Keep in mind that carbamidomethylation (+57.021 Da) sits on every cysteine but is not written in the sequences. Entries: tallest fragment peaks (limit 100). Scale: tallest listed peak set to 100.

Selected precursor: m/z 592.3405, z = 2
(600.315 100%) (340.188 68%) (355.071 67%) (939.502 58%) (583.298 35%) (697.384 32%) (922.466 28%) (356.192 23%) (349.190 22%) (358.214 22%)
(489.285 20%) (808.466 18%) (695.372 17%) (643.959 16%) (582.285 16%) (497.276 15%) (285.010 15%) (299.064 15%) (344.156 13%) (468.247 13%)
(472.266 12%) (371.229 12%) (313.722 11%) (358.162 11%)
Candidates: {"MILNQPLEIL": "98%"}
Calculated mass: 1182.6682 Da; Bonds covered: 5 of 9; Protein match: Small ribosomal subunit protein uS9 (rpsI, Q1DAU4); Location: 49-58; Precursor neutral mass: 1182.666 Da; Peptide ends: one end was not made by the enzyme; Order taken from the database: M1-L3, L7-E8
Matched peaks: 358.21 b3, 472.27 b4, 600.32 b5, 697.38 b6, 939.50 b8, 808.47 y7-H2O, 583.30 b5-NH3, 922.47 b8-NH3, 340.19 int PLE, 468.25 int QPLE

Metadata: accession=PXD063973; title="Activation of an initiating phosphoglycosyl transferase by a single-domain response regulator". Sample source (organism): Myxococcus xanthus DK 1622. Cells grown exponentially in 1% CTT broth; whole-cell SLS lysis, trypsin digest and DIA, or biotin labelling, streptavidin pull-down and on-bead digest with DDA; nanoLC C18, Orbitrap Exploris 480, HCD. The sample: strain: DK1622 background; material: cells. Enzyme used for proteolysis: trypsin. The mass spectrometer used was Orbitrap Exploris 480, with HCD as the fragmentation method.